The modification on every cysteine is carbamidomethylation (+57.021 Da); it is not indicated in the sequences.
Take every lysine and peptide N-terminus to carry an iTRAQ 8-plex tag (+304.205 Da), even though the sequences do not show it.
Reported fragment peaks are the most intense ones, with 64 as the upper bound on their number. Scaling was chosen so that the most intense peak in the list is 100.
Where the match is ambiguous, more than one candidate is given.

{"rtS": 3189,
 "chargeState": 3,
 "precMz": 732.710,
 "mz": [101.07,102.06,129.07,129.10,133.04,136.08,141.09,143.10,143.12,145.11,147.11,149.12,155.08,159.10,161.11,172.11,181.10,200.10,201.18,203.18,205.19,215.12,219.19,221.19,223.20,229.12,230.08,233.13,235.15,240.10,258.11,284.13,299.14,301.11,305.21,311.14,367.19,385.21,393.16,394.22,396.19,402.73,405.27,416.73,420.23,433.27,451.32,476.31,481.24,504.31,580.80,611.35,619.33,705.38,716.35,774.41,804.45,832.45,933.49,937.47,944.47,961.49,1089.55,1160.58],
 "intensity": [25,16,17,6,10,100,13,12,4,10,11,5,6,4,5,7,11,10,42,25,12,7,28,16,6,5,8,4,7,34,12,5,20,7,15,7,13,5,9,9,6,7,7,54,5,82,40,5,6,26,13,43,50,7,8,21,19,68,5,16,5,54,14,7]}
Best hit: QADNVEQAVYYCK (confidence 99%)
Calculated mass: 2195.1142 Da
Explained intensity: 63%
Bonds covered: 11 of 12
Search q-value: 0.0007
Precursor neutral mass: 2195.108 Da
Annotation:
immonium Q: 101.07
immonium E: 102.06
immonium C(cam): 133.04
immonium Y: 136.08
internal QA-CO: 172.11
internal QA: 200.10
internal VE: 229.12
internal DN: 230.08
internal EQ-H2O: 240.10
internal EQ: 258.11
internal ADN: 301.11
cleaved tag: 305.21
a1: 405.27
b1: 433.27
y1: 451.32
a2: 476.31
b2: 504.31
y2: 611.35
b3: 619.33
b4-NH3: 716.35
y3: 774.41
a5: 804.45
b5: 832.45
a6: 933.49
y4: 937.47
b6-NH3: 944.47
b6: 961.49
b7: 1089.55
b8: 1160.58

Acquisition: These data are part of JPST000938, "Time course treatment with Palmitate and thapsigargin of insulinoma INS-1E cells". The origin of the sample is Rattus rattus. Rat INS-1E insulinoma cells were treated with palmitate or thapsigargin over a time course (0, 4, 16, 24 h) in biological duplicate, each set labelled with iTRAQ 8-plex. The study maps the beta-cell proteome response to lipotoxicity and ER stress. Conditions of this sample: material: INS-1E insulinoma cells; strain: INS-1E. The protein sample was treated with trypsin for digestion. Fragmentation: HCD; instrument: LTQ Orbitrap Velos.